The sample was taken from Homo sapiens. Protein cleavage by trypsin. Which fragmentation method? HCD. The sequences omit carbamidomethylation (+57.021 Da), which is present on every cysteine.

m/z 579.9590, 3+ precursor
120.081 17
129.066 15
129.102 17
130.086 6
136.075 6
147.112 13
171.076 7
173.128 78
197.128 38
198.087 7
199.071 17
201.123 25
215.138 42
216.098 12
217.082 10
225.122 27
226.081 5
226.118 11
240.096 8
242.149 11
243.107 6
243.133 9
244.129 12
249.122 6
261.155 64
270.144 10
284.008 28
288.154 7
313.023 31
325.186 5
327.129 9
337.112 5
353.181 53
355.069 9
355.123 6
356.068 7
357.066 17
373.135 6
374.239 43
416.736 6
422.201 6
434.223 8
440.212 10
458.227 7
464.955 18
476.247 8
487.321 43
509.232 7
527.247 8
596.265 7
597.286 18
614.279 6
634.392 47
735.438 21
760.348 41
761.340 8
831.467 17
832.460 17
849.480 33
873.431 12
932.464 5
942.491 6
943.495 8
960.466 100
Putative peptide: ELQSSSEQNTFLINK (0.99)
Modified residues: none
Formula: C74H120N20O28
Theoretical neutral mass: 1736.8581 Da
Cleavages seen: 9 of 14
From protein: Centrosomal protein of 83 kDa (CEP83, Q9Y592)
Location: 283-297
Neutral mass: 1736.855 Da
Peak assignments:
m/z 120.081: F immonium
m/z 129.102: y1-18
m/z 130.086: y1-17
m/z 147.112: y1
m/z 198.087: int. QS-18
m/z 199.071: int. SE-18
m/z 215.138: a2
m/z 216.098: int. QS
m/z 217.082: int. SE
m/z 225.122: b2-18
m/z 242.149: int. LQ
m/z 243.107: int. QN
m/z 243.133: b2
m/z 244.129: y2-17
m/z 249.122: int. TF
m/z 261.155: y2
m/z 353.181: b3-18
m/z 374.239: y3
m/z 440.212: b4-18
m/z 458.227: b4
m/z 476.247: int. NTFL
m/z 487.321: y4
m/z 527.247: b5-18
m/z 614.279: b6-18
m/z 634.392: y5
m/z 735.438: y6
m/z 831.467: y7-18
m/z 832.460: y7-17
m/z 849.480: y7